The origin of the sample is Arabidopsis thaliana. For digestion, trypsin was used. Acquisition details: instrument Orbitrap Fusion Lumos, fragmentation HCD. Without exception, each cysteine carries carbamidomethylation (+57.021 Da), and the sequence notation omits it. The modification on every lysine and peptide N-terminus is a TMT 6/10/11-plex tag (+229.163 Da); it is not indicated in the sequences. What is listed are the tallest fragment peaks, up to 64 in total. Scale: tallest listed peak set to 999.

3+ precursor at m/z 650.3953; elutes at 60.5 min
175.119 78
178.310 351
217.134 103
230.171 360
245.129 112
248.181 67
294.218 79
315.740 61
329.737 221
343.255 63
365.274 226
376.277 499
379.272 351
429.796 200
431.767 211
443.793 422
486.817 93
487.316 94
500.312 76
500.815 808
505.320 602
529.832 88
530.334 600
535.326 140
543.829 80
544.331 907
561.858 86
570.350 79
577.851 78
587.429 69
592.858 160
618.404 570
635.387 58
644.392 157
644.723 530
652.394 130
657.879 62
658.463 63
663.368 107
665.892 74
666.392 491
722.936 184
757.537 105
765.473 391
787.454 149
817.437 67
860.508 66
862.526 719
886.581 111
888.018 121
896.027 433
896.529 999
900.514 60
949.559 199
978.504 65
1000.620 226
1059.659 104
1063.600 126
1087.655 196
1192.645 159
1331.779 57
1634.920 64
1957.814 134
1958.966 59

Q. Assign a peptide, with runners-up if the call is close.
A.
* KAVENSPFLEK | 99%

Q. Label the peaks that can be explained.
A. PF-CO internal = 217.134 | cleaved tag = 230.171 | PF internal = 245.129 | b1++ = 294.218 | b2++ = 329.737 | y1 = 376.277 | b3++ = 379.272 | y5++ = 431.767 | b4++ = 443.793 | b5++ = 500.815 | y2 = 505.320 | b6-H2O++ = 535.326 | b6++ = 544.331 | b1 = 587.429 | b7++ = 592.858 | y3 = 618.404 | precursor-H2O+++ = 644.392 | precursor-NH3+++ = 644.723 | b8-NH3++ = 657.879 | b2 = 658.463 | b8++ = 666.392 | b9++ = 722.936 | b3 = 757.537 | y4 = 765.473 | b10++ = 787.454 | y5 = 862.526 | b4 = 886.581 | y6 = 949.559 | b5 = 1000.620 | a6 = 1059.659 | y7 = 1063.600 | b6 = 1087.655 | y8 = 1192.645 | b8 = 1331.779

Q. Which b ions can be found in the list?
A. b1, b2, b3, b4, b5, b6, b7, b8, b9 and b10.

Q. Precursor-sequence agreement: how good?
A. m/z (calc) = 650.3940; error = +2.0 ppm.

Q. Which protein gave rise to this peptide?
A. Heat shock protein 90-2 (HSP90-2, P55737), residues 471 to 481; it is shared, with other genes numbering 9.